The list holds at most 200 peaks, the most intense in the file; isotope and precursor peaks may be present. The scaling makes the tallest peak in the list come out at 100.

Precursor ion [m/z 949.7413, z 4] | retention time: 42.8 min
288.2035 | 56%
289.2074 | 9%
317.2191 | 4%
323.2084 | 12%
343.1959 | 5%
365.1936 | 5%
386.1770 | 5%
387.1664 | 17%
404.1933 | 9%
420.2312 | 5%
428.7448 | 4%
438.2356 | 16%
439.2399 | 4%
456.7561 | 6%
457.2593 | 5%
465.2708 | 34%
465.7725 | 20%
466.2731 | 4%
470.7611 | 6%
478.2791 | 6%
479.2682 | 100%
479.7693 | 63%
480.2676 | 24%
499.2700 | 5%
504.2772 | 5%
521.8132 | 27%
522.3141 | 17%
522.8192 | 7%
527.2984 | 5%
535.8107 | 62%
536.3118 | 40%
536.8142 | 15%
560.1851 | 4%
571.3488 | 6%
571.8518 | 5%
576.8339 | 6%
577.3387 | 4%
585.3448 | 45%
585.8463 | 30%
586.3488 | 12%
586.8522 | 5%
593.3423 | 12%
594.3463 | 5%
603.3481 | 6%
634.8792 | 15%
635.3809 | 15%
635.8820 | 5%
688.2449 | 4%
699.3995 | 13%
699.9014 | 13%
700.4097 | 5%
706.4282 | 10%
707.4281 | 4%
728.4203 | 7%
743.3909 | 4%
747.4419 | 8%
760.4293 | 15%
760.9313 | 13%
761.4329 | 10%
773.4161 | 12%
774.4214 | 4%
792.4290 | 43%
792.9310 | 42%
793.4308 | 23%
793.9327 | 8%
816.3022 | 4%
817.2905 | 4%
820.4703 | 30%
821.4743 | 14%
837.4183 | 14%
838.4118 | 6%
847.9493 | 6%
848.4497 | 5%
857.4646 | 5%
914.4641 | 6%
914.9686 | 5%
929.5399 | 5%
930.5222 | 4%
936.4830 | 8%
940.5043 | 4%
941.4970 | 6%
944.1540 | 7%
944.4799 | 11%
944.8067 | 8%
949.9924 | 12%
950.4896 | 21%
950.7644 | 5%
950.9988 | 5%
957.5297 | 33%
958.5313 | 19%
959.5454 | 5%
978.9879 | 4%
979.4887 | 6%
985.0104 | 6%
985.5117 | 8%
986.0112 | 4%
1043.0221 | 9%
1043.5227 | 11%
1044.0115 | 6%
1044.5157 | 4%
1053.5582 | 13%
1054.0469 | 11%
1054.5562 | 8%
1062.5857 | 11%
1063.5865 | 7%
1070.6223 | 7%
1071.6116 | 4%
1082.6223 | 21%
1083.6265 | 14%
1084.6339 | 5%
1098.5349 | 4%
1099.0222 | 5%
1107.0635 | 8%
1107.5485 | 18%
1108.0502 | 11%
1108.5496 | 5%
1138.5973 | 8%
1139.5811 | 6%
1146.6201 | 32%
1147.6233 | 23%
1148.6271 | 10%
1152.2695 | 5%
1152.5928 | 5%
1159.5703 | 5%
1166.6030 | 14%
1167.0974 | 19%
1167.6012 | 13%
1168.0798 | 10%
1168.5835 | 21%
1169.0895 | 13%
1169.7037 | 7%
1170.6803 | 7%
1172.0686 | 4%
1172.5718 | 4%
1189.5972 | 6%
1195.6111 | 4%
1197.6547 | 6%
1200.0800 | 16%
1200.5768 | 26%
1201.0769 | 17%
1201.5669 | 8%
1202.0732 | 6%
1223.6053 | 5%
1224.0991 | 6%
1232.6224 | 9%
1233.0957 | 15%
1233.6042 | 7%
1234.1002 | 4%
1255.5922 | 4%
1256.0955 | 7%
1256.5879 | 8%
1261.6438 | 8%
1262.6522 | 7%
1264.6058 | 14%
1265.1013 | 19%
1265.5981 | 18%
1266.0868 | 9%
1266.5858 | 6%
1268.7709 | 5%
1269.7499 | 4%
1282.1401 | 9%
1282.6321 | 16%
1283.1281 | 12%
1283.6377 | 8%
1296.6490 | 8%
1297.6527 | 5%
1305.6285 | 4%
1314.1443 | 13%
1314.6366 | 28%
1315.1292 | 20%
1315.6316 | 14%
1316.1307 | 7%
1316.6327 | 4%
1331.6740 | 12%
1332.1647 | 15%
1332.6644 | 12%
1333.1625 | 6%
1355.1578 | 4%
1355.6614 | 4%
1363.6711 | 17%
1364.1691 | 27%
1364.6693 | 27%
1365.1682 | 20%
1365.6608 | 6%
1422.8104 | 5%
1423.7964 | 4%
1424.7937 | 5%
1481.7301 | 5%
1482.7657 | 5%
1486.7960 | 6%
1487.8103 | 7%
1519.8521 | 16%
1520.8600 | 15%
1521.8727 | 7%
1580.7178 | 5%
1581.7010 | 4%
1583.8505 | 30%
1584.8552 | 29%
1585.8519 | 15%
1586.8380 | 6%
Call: TLQHLINHIVVEGEEDEQQPPKDPLVSM[Oxidation]VTDLR (0.99)
Chemical formula: C164H267N45O56S | Theoretical neutral mass: 3794.9149 Da | Matched intensity: 70% | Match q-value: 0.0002 | Source protein: Vitellogenin B (A0A4Y5R7W2) | Order not fixed by the main ion series: T1-Q3, H4-L5, G13-E14, E15-D16, P21-K22, P24-L25, S27-M28, T30-D31, L32-R33
Peaks accounted for: y2 288.2035; y2 isotope 289.2074; int(PPK) 323.2084; b3 343.1959; int(INH) 365.1936; int(PPKD) 438.2356; int(PPKD) isotope 439.2399; b8-NH3 2+ 470.7611; int(HLIN) 478.2791; b8 2+ 479.2682; b8 2+ isotope 479.7693; b8 2+ 2nd isotope 480.2676; y4 504.2772; b9-NH3 2+ 527.2984; b9 2+ 535.8107; b9 2+ isotope 536.3118; b9 2+ 2nd isotope 536.8142; b10-NH3 2+ 576.8339; b10-NH3 2+ isotope 577.3387; b10 2+ 585.3448; b10 2+ isotope 585.8463; b10 2+ 2nd isotope 586.3488; b10 2+ 3rd isotope 586.8522; b5 593.3423; b5 isotope 594.3463; y5 603.3481; b11 2+ 634.8792; b11 2+ isotope 635.3809; b11 2+ 2nd isotope 635.8820; b12 2+ 699.3995; b12 2+ isotope 699.9014; b6 706.4282; b6 isotope 707.4281; y7-CH4SO 773.4161; y7-CH4SO isotope 774.4214; b14 2+ 792.4290; b14 2+ isotope 792.9310; b14 2+ 2nd isotope 793.4308; b14 2+ 3rd isotope 793.9327; b7 820.4703; b7 isotope 821.4743; y7 837.4183; b15-H2O 2+ 847.9493; b15-H2O 2+ isotope 848.4497; b16 2+ 914.4641; b16 2+ isotope 914.9686; a8 929.5399; y8 936.4830; b8-NH3 940.5043; b8 957.5297; b8 isotope 958.5313; b17 2+ 978.9879; b17 2+ isotope 979.4887; y17 2+ 985.0104; y17 2+ isotope 985.5117; y17 2+ 2nd isotope 986.0112; b18 2+ 1043.0221; b18 2+ isotope 1043.5227; b9 1070.6223; y10-CH4SO 1082.6223; y10-CH4SO isotope 1083.6265; y10-CH4SO 2nd isotope 1084.6339; b19-NH3 2+ 1098.5349; b19 2+ 1107.0635; y10 1146.6201; y10 isotope 1147.6233; y10 2nd isotope 1148.6271; y21-CH4SO 2+ 1168.0798; y21-CH4SO 2+ isotope 1168.5835; y21-CH4SO 2+ 2nd isotope 1169.0895; y11-CH4SO 1197.6547; y21 2+ 1200.0800; y21 2+ isotope 1200.5768; y21 2+ 2nd isotope 1201.0769; y22-H2O 2+ 1255.5922; y22-NH3 2+ 1256.0955; y22-NH3 2+ isotope 1256.5879; y11 1261.6438; y11 isotope 1262.6522; y22 2+ 1264.6058; y22 2+ isotope 1265.1013; y22 2+ 2nd isotope 1265.5981; y23-CH4SO 2+ 1282.1401; y23-CH4SO 2+ isotope 1282.6321; y23-CH4SO 2+ 2nd isotope 1283.1281; y23-CH4SO 2+ 3rd isotope 1283.6377; y23-NH3 2+ 1305.6285; y23 2+ 1314.1443; y23 2+ isotope 1314.6366; y23 2+ 2nd isotope 1315.1292; y23 2+ 3rd isotope 1315.6316; y24-CH4SO 2+ 1331.6740; y24-CH4SO 2+ isotope 1332.1647; y24-CH4SO 2+ 2nd isotope 1332.6644; y24-CH4SO 2+ 3rd isotope 1333.1625; y24-NH3 2+ 1355.1578; y24-NH3 2+ isotope 1355.6614; y24 2+ 1363.6711; y24 2+ isotope 1364.1691; y24 2+ 2nd isotope 1364.6693; y24 2+ 3rd isotope 1365.1682; y13 1486.7960; y13 isotope 1487.8103; y14-CH4SO 1519.8521; y14-CH4SO isotope 1520.8600; y14-CH4SO 2nd isotope 1521.8727; b14 1583.8505; b14 isotope 1584.8552; b14 2nd isotope 1585.8519

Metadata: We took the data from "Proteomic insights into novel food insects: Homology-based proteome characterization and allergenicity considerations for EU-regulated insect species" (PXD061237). Six edible insect species were profiled by nanoflow LC-MS/MS to build homology-based protein databases and detect allergens. The design compares species rather than treatments. Recorded for this sample: material: dried whole insect powder. Enzymatic digestion was performed using trypsin. Instrument = Q Exactive HF.